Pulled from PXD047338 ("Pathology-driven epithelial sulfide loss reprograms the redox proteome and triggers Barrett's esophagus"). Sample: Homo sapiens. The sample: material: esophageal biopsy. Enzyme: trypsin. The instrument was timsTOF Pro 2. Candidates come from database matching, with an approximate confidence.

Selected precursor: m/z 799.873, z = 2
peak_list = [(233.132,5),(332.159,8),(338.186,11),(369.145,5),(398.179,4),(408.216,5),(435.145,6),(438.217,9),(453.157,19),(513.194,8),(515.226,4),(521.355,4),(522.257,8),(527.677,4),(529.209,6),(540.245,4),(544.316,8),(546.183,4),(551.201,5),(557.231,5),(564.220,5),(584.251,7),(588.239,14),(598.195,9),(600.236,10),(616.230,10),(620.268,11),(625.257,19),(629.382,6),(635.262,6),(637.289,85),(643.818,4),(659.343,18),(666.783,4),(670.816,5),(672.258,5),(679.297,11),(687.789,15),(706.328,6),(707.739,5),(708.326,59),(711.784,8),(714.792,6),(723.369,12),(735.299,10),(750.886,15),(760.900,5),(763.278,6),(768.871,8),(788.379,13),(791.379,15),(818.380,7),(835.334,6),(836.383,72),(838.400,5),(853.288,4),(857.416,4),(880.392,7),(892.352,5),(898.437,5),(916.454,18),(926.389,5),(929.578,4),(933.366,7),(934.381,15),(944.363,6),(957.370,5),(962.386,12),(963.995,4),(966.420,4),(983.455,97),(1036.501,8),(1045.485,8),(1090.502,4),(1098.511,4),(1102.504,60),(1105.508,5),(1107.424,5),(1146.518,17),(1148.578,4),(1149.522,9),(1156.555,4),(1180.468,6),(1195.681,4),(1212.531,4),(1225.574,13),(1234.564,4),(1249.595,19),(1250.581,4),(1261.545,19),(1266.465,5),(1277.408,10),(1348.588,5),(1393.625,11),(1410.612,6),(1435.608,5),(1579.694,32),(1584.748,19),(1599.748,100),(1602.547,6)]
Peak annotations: 544.316 y5, 659.343 y6 +D, 788.379 y7 +E, 1045.485 y9 +EQ, 1102.504 y10 +G, 898.437 y8-18, 332.159 b3-18
Peptide call: VSYFGEQEDQALGR [fairly high]
Modifications: none; Calculated mass: 1597.7372 Da; Share of listed intensity explained: 10%; Backbone bonds with an ion: 5 of 13; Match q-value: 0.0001; Protein match: Protein-arginine deiminase type-1 (PADI1, Q9ULC6); Residues the ladder does not order: V1-F4, E6-Q7, Q10-R14
Another precursor seems to contribute: YSSDYFQAPSDYR, charge 2, m/z 799.84; its peaks: 453.157 b4, 637.289 y5, 708.326 y6, 836.383 y7, 962.386 b8, 983.455 y8, 1146.518 y9, 1261.545 y10, 1435.608 y12